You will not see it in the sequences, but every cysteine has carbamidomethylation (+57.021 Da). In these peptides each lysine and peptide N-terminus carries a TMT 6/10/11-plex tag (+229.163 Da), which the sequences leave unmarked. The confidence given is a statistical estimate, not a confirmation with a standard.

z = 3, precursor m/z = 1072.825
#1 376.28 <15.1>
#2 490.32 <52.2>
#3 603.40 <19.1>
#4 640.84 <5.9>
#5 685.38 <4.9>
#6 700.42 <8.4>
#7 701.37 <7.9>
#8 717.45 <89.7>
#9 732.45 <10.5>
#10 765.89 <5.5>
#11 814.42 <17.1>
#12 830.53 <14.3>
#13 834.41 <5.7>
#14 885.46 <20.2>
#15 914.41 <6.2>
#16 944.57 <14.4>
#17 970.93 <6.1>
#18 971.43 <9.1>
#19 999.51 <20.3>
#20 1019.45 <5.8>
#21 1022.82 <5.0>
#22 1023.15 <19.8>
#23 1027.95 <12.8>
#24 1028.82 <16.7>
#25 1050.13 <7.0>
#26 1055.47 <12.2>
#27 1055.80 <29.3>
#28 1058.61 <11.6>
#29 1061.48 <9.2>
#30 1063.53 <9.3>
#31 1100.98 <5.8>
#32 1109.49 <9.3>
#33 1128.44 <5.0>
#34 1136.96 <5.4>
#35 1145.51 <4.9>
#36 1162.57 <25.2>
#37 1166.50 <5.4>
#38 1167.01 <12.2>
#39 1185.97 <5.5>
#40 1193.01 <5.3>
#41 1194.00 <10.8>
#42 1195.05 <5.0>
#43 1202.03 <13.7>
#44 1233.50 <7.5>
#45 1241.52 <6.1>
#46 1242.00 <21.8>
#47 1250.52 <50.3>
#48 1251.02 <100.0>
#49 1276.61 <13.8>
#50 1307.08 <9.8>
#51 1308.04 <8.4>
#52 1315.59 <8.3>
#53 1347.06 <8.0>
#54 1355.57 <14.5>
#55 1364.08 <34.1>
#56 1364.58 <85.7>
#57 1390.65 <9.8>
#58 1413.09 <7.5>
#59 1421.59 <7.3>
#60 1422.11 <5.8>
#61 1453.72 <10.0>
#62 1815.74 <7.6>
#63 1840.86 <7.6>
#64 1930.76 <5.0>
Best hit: INNNEANYNNS[Phospho]EEDNNNNININK [secure, 99%]
Modifications: phosphorylation on S11
Chemical formula: C122[13C]8H205N38[15N]2O53P
Matched intensity: 44%
From protein: Uncharacterized protein (PF3D7_0726400, C0H4P4)
Residues: 921-943
Protein's organism: Plasmodium falciparum
What each peak is: y1 = 376.28, y2 = 490.32, y3 = 603.40, b4 = 685.38, y4-NH3 = 700.42, y10^2 = 701.37, y4 = 717.45, y11^2 = 765.89, b5 = 814.42, y5 = 830.53, b6 = 885.46, y6 = 944.57, y14^2 = 970.93, y14^2 M+1 = 971.43, b7 = 999.51, y15-NH3^2 = 1019.45, y15^2 = 1027.95, y7 = 1058.61, y16-NH3^2 = 1100.98, y16^2 = 1109.49, b8 = 1162.57, y17^2 = 1166.50, y17^2 M+1 = 1167.01, y18-H2O^2 = 1193.01, y18^2 = 1202.03, b9 = 1276.61, b10 = 1390.65, b13 = 1815.74, b14 = 1930.76

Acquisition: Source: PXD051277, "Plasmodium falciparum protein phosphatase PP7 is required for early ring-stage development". The biological material was derived from Plasmodium falciparum 3D7. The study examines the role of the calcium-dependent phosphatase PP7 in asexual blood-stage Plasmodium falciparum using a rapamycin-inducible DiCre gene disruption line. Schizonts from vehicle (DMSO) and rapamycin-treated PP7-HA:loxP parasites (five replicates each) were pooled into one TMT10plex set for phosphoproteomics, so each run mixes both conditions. Sample conditions: strain: 3D7 DiCre PP7-HA:loxP; material: schizonts (saponin-lysed parasite pellet); medium: RPMI 1640 with Albumax II in human erythrocytes; extract: SMOAC phosphopeptide enrichment, basic reversed-phase fractionation; tmt channels: vehicle (DMSO) vs rapamycin-induced PP7 disruption, 5 each; fraction: fraction 4. The digesting enzyme was trypsin. Mass spectrometer Orbitrap Eclipse, fragmentation CID.